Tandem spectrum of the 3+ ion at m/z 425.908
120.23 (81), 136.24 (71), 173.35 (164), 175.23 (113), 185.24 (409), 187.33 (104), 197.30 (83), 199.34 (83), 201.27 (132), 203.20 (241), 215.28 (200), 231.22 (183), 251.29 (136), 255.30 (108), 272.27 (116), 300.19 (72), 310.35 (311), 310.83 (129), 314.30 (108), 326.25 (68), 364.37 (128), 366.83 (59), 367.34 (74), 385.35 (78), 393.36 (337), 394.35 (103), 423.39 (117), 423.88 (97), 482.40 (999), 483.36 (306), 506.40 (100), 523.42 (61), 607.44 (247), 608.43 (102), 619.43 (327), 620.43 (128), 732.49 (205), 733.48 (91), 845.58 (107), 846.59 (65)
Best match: DDSIILHPLPR
Certainty: 99%
PTMs: none | Molecular formula: C57H94N16O17 | Monoisotopic mass: 1274.6983 Da | Explained intensity: 55% | Backbone bonds with an ion: 8 of 10 | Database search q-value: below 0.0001 | Protein match: Aspartate carbamoyltransferase catalytic subunit (pyrB, A9A2Q5) | Observed mass: 1274.702 Da
Annotated peaks:
120.23 81 ?
136.24 71 ?
173.35 164 ?
175.23 113 y1
185.24 409 ?
187.33 104 ?
197.30 83 ?
199.34 83 ?
201.27 132 ?
203.20 241 a2
215.28 200 ?
231.22 183 b2
251.29 136 ?
255.30 108 y2-NH3
272.27 116 y2
300.19 72 b3-H2O
310.35 311 y5^2+
310.83 129 ?
314.30 108 ?
326.25 68 ?
364.37 128 ?
366.83 59 y6^2+
367.34 74 ?
385.35 78 y3
393.36 337 ?
394.35 103 ?
423.39 117 y7^2+
423.88 97 ?
482.40 999 y4
483.36 306 y4 iso1
506.40 100 ?
523.42 61 y9^2+
607.44 247 ?
608.43 102 ?
619.43 327 y5
620.43 128 y5 iso1
732.49 205 y6
733.48 91 y6 iso1
845.58 107 y7
846.59 65 y7 iso1

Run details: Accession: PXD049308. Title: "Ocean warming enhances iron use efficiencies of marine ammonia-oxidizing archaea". Origin (species): Nitrosopumilus maritimus SCM1. Proteolytic enzyme: trypsin. Run on Orbitrap Fusion. Fragment masses are of low resolution, good to about 0.5 m/z.